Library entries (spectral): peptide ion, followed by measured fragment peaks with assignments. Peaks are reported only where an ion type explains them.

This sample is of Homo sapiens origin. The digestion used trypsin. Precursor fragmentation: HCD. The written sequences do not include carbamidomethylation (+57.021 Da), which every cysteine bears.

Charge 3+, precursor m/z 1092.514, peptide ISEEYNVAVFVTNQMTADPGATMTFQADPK
120.0819 5 immonium F
226.1561 7 y2-H2O
243.1098 7 int NQ
244.1665 60 y2
344.1588 11 int TNQ
346.1261 6 int SEE
359.1949 6 y3
377.1829 6 int YNV
430.2311 5 y4
459.2102 8 b4
475.1997 9 int TNQM
506.2281 5 int EYNV
509.1930 6 int SEEY
558.2945 10 y5
632.3081 33 y12²⁺
705.3652 5 y6
719.2905 6 b6-NH3
736.3172 6 b6
806.4048 16 y7
817.3737 8 b7-H2O
835.3879 20 b7
888.4178 3 b8-H2O
906.4278 18 b8
937.4431 14 y8
988.4731 7 b9-NH3
1005.4940 20 b9
1038.4980 24 y9
1109.5325 7 y10
1152.5619 8 b10
1166.5554 15 y11
1245.5978 5 y12-H2O
1263.6091 100 y12
1378.6460 26 y13
1449.6746 18 y14
1550.7269 17 y15
1681.7562 8 y16
Chance of being right: 0.99